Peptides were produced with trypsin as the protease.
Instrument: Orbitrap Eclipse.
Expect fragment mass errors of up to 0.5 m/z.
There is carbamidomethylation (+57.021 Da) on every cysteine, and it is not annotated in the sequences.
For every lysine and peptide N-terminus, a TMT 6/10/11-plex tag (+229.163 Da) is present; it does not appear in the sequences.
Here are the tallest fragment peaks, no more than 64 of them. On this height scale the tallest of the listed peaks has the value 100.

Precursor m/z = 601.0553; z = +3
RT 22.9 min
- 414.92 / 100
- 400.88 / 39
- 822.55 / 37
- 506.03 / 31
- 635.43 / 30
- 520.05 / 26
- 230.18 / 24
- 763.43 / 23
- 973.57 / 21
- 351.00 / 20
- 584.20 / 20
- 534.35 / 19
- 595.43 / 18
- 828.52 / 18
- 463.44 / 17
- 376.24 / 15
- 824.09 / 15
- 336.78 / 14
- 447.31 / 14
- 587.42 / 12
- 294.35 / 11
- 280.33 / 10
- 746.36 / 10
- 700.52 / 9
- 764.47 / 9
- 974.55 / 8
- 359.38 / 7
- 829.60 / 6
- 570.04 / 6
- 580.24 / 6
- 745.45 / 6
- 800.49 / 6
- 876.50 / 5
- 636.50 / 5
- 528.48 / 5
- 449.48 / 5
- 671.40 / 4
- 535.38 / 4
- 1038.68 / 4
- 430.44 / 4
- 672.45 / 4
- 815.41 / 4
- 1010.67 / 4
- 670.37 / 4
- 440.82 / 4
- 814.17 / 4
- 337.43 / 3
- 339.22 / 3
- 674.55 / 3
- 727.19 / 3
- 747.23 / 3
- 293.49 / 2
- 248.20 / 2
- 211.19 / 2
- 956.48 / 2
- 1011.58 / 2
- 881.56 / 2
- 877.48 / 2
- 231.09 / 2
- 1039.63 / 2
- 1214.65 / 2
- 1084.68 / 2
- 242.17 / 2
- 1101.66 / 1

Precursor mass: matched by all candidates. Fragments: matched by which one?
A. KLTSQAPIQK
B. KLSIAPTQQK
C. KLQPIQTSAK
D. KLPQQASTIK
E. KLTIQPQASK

Answer: C

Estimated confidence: firm
Ion assignments: b1^2 = 294.35; b2^2 = 351.00; y1 = 376.24; b3^2 = 414.92; y2 = 447.31; b4^2 = 463.44; b5^2 = 520.05; y3 = 534.35; y3 isotope = 535.38; b6^2 = 584.20; b1 = 587.42; p-H2O^3 = 595.43; y4 = 635.43; y4 isotope = 636.50; b2 = 700.52; y5-H2O = 745.45; y5 = 763.43; y5 isotope = 764.47; a3 = 800.49; b3 = 828.52; b3 isotope = 829.60; y6 = 876.50; y6 isotope = 877.48; y7 = 973.57; y7 isotope = 974.55; b5 = 1038.68; b5 isotope = 1039.63; y8 = 1101.66; y9 = 1214.65